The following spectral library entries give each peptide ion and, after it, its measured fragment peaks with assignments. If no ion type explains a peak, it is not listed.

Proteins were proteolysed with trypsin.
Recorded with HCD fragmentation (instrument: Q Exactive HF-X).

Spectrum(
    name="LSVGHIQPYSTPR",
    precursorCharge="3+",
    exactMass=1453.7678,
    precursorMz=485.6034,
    MZ=np.array([101.073, 110.073, 136.078, 167.095, 173.131, 175.121, 195.090, 201.126, 223.158, 251.153, 255.148, 272.175, 294.160, 308.176, 360.692, 373.223, 381.193, 436.235, 460.257, 466.282, 494.279, 549.796, 578.310, 607.365, 623.326, 627.840, 671.359, 720.377, 735.424, 831.409, 848.437, 961.524]),
    intensity=np.array([837, 2025, 2316, 691, 3152, 2615, 2168, 2380, 596, 574, 1198, 1161, 2656, 1377, 1401, 731, 2480, 837, 4246, 1229, 2445, 1589, 1622, 683, 2184, 1504, 4590, 10000, 1086, 972, 4983, 3174]),
    assignment=["immonium Q", "immonium H", "immonium Y", "internal GH-CO", "a2", "y1", "internal GH", "b2", "internal HI-CO", "internal HI", "y2-NH3", "y2", "internal VGH", "internal GHI", "y6 2+", "y3", "internal SVGH", "internal GHIQ", "y4", "a5", "b5", "y9 2+", "y10 2+", "b6", "y5", "y11 2+", "y12 2+", "y6", "b7", "y7-NH3", "y7", "y8"]
)
P(correct): 99%

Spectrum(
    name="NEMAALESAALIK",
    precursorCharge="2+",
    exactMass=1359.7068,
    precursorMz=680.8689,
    MZ=np.array([102.057, 104.055, 129.104, 130.088, 147.115, 215.142, 216.101, 226.085, 243.137, 244.096, 260.200, 358.110, 373.285, 375.138, 444.322, 446.173, 517.213, 602.396, 731.440, 844.529, 915.563, 986.600, 1117.645]),
    intensity=np.array([1109, 3228, 1298, 1110, 2211, 1113, 5049, 2700, 812, 10000, 875, 970, 913, 5210, 984, 1554, 667, 1917, 3101, 3171, 4033, 4177, 2795]),
    assignment=["immonium E", "immonium M", "y1-H2O", "y1-NH3", "y1", "internal LE-CO", "a2", "b2-H2O", "internal LE", "b2", "y2", "b3-NH3", "y3", "b3", "y4", "b4", "b5", "y6", "y7", "y8", "y9", "y10", "y11"]
)
P(correct): 99%